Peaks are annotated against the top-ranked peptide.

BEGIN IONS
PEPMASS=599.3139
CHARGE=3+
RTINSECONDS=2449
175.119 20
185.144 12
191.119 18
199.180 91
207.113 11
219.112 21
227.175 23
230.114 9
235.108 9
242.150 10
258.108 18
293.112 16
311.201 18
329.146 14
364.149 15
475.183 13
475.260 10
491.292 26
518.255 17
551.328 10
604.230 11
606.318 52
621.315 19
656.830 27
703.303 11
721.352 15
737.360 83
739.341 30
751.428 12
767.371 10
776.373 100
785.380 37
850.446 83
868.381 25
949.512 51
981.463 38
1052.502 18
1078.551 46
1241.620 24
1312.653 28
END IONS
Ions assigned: y1 (175.119); y4 (491.292); y5 (606.318); y6 (737.360); y7 (850.446); y8 (949.512); y8++ (475.260); y9 (1078.551); y10 (1241.620); y10++ (621.315); y11 (1312.653); y11++ (656.830); y12++ (721.352); y13++ (785.380); b2 (227.175); y13-H2O++ (776.373); a2 (199.180); AY-CO internal (207.113); QE-CO internal (230.114); AY internal (235.108); IQ internal (242.150); QE internal (258.108); YE internal (293.112); QEA internal (329.146); EAY internal (364.149)
Leading candidate: LIQEAYEVLMDSTKR
Confidence in the match: 99%
Alternative assignments: n/a
Modified residues: none
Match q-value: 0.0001
Order taken from the database: S12-K14
Probably mixed in: FALESFWDGK (2+, m/z 600.29): b2 (219.112); y6 (739.341); y7 (868.381); y8 (981.463); y9 (1052.502)

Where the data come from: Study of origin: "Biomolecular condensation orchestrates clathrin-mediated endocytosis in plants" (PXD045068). Species: Arabidopsis thaliana. Recorded for this sample: strain: PSB-D; material: cell suspension culture. Digestion enzyme: trypsin. The spectra were recorded on Q Exactive.